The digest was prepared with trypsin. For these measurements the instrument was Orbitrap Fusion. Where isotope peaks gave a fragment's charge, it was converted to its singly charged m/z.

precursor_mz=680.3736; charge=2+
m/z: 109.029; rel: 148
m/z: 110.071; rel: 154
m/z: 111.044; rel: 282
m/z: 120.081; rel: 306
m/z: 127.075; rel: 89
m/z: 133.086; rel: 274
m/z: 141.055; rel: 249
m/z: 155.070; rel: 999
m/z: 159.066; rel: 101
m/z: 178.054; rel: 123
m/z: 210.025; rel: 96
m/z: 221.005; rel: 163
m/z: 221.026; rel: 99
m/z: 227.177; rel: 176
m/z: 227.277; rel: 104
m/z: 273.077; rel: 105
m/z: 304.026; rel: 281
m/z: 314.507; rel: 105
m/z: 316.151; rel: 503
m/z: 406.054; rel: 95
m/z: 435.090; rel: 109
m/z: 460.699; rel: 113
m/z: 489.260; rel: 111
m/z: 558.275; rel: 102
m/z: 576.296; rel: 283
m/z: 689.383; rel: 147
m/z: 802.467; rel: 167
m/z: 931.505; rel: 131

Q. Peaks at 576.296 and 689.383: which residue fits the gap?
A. The separation is 113.087, consistent with leucine or isoleucine (L/I) at residue mass 113.084.

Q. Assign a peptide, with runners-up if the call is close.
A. SDLLELLSVQDK (99%)

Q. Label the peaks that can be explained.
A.
489.260 y4
576.296 y5
689.383 y6
802.467 y7
931.505 y8
316.151 b3
558.275 b5

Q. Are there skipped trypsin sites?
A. Count: 0.